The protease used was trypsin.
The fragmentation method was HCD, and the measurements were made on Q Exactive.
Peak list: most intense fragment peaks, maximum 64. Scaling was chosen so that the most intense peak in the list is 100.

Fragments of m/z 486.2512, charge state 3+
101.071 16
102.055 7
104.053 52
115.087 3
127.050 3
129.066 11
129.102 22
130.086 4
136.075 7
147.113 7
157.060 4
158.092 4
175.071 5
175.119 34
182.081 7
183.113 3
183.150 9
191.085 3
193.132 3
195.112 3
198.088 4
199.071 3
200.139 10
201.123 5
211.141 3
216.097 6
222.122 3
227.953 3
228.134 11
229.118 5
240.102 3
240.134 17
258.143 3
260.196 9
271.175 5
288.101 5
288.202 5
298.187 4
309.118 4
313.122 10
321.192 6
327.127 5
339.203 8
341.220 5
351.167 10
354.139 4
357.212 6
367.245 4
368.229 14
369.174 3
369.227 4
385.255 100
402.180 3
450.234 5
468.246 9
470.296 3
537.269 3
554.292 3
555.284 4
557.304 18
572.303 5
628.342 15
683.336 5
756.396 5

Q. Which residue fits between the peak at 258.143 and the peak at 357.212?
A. The step is 99.069; valine (V) has residue mass 99.068 and matches it.

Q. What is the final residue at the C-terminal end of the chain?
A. Arginine, symbol R.

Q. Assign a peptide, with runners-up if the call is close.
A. EKVESQQAGDPLR
Posterior probability: 0.99

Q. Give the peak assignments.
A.
| m/z | ion |
|---|---|
| 101.071 | Q immonium |
| 102.055 | a1 |
| 129.066 | int. AG |
| 158.092 | y1-NH3 |
| 175.119 | y1 |
| 193.132 | y3++ |
| 198.088 | int. SQ-H2O |
| 201.123 | int. VE-CO |
| 216.097 | int. SQ |
| 229.118 | int. VE |
| 240.134 | b2-H2O |
| 258.143 | b2 |
| 271.175 | y2-NH3 |
| 288.202 | y2 |
| 339.203 | b3-H2O |
| 357.212 | b3 |
| 367.245 | y3-H2O |
| 368.229 | y3-NH3 |
| 385.255 | y3 |
| 468.246 | b4-H2O |
| 555.284 | b5-H2O |
| 557.304 | y5 |
| 628.342 | y6 |
| 683.336 | b6-H2O |
| 756.396 | y7 |

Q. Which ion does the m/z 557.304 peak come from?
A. The ion y5 accounts for m/z 557.304: the last 5 residues (GDPLR), charge 1+.

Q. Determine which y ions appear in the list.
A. y1, y2, y3, y5, y6 and y7.

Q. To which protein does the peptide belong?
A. Caspase-8 (Dredd, Q8IRY7), residues 147 to 159; number of other genes with the same peptide: 1.